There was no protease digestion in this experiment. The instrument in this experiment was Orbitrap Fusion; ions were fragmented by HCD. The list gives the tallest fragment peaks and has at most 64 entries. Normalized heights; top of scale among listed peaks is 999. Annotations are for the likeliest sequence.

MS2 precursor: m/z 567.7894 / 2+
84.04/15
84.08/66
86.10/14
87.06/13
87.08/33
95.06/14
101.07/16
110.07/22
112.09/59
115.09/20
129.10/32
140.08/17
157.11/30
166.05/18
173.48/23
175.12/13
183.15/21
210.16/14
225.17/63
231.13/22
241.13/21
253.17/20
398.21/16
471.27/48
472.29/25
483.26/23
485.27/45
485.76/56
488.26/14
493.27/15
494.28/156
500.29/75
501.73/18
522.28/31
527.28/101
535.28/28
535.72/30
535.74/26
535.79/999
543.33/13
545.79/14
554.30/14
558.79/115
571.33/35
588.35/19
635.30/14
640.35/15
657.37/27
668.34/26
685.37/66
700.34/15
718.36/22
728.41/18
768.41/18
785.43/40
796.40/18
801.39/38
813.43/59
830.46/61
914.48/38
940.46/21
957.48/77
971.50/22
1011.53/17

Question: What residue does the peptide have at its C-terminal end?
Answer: M = methionine.

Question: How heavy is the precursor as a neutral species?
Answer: (m/z − 1.00728) × 2 = 1133.564 Da.

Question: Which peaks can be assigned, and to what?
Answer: 84.04 is immonium E-18; 86.10 is immonium L/I; 87.06 is immonium N; 101.07 is immonium Q; 112.09 is immonium R-17; 166.05 is y1; 253.17 is b2-17; 472.29 is a4; 483.26 is b4-17; 485.27 is b8^2; 500.29 is b4; 535.79 is parent-64^2; 543.33 is a5; 554.30 is b5-17; 558.79 is parent-18^2; 571.33 is b5; 635.30 is y5; 657.37 is a6; 668.34 is b6-17; 685.37 is b6; 700.34 is y6-64; 785.43 is a7; 796.40 is b7-17; 801.39 is y7-64; 813.43 is b7; 914.48 is y8-64

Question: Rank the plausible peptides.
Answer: RLTEANQRM(+15.99)
Confidence in the match: 0.99

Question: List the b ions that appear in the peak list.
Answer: b4, b5, b6, b7 and b8.

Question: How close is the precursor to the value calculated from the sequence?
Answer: By calculation the m/z is 567.7878, which means an error of +2.7 ppm.